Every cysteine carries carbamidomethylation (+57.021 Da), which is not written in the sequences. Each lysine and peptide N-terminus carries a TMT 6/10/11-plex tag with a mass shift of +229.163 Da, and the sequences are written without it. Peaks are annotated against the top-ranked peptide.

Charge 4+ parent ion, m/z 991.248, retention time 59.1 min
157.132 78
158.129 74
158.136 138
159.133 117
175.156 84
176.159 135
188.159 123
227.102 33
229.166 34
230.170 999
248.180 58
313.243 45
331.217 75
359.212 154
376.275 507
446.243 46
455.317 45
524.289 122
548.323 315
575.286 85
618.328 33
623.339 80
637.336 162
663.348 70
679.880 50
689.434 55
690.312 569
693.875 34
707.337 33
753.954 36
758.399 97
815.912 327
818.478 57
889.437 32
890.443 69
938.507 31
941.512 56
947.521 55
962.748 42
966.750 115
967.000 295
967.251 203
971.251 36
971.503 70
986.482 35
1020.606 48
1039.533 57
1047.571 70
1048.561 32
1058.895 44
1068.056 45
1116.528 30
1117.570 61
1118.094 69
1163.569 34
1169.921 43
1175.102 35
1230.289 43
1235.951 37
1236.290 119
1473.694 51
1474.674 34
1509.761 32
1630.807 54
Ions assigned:
mz,ion
230.170,whole tag
690.312,b4
376.275,y1
815.912,b10^2
548.323,y3
967.000,precursor-98^4 iso1
967.251,precursor-98^4 iso2
637.336,b7^2
359.212,b1
524.289,b5^2
966.750,precursor-98^4
758.399,b9^2
575.286,b3
331.217,a1
663.348,y4
1047.571,b5
818.478,y8^2
689.434,y6^2
947.521,y10^2
1630.807,b10
1020.606,y5
446.243,b2
1068.056,y13-98^2
455.317,internal-KP
753.954,y7^2
1175.102,y15-98^2
693.875,b8^2
227.102,internal-PE
938.507,y10-18^2
Ranking: {"ESEDKPEIEDVGS[Phospho]DEEEEKKDGDK": "firm, 99%"}
Modifications: phosphorylation on S13 | Explained intensity: 69% | Bonds covered: 17 of 23 | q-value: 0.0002 | From protein: Heat shock protein HSP 90-alpha (HSP90AA1, P07900) | Residues: 251-274 | Species: Homo sapiens | Measured neutral mass: 3960.963 Da

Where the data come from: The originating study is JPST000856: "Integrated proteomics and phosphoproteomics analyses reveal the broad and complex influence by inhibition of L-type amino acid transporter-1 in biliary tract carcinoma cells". The sample material stems from Homo sapiens. Peptides were generated by digestion with trypsin. Spectra from Q Exactive.